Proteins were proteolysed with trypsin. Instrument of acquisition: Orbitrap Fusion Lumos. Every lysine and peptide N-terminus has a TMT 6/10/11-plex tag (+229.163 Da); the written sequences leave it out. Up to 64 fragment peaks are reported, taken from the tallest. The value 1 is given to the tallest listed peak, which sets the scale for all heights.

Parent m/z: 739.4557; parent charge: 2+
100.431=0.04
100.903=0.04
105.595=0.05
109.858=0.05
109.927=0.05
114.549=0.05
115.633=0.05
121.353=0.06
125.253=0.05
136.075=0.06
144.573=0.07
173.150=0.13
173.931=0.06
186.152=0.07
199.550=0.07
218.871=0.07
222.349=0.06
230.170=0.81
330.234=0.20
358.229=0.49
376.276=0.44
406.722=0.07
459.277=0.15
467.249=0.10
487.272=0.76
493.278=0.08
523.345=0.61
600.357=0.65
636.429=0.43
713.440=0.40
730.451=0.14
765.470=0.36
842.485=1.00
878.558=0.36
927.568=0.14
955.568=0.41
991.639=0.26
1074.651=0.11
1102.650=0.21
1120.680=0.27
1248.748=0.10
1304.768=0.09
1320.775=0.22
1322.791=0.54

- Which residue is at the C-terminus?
  Lysine, symbol K.

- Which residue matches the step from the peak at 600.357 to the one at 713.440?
  Gap 113.083: leucine or isoleucine (L/I), residue mass 113.084.

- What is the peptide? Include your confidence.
  - QELLEIFK | 99%

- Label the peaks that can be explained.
  842.485 b5; 230.170 cleaved tag; 487.272 b2; 600.357 b3; 523.345 y2; 358.229 b1; 376.276 y1; 636.429 y3; 955.568 b6; 713.440 b4; 765.470 y4; 878.558 y5; 1120.680 y7; 991.639 y6; 330.234 a1; 459.277 a2; 927.568 a6; 730.451 parent-H2O^2

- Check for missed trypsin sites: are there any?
  Count: 0.

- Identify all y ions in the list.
  y1, y2, y3, y4, y5, y6 and y7.

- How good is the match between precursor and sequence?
  The error is +0.7 ppm, given a calculated m/z of 739.4552.

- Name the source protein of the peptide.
  Large subunit GTPase 1 homolog (LSG1, A0A8I3Q7X8), residues 368 to 375 (shared; other genes: 1).